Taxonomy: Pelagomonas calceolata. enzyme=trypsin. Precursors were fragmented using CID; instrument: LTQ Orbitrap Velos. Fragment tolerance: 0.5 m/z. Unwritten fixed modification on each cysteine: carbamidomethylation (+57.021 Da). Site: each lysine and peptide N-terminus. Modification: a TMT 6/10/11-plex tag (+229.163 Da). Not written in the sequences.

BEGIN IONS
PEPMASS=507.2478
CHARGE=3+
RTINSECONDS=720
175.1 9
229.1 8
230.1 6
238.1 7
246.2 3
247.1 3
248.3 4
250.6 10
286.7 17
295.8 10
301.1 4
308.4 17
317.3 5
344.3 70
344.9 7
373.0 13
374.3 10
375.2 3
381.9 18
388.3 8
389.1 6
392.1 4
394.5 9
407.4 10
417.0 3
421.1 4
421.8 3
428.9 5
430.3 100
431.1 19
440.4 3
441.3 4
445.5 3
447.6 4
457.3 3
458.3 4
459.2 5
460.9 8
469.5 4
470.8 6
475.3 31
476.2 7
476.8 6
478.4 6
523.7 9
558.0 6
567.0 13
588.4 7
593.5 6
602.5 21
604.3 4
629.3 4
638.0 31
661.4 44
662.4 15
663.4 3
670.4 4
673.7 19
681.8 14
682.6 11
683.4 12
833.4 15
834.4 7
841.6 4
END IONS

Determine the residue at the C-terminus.
That is arginine (R).

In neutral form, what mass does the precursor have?
By the relation M = (m/z − 1.00728) × 3, M is 1518.722 Da.

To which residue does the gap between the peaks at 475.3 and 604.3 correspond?
The interval measures 129.0 and matches glutamate (E), residue mass 129.0.

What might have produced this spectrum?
{"ARDDGDGESAAAR": "99%"}

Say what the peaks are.
ion	m/z
y1	175.1
b2++ or y2-NH3	229.1
y2	246.2
b3++	286.7
b1	301.1
y3	317.3
b4++	344.3
b5++	373.0
y4	388.3
y12+++	407.4
b6++	430.3
b2-NH3	440.4
y5	475.3
y5 iso1	476.2
b9++	567.0
b10++	602.5
y6	604.3
b11++	638.0
y7	661.4
y7 iso1	662.4
b4-NH3	670.4
b12++	673.7
y9	833.4
y9 iso1	834.4

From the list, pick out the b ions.
b1, b3, b4, b5, b6, b9, b10, b11 and b12.

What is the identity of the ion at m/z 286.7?
The ion at m/z 286.7 is b3++, corresponding to the first 3 residues (ARD), charge 2+.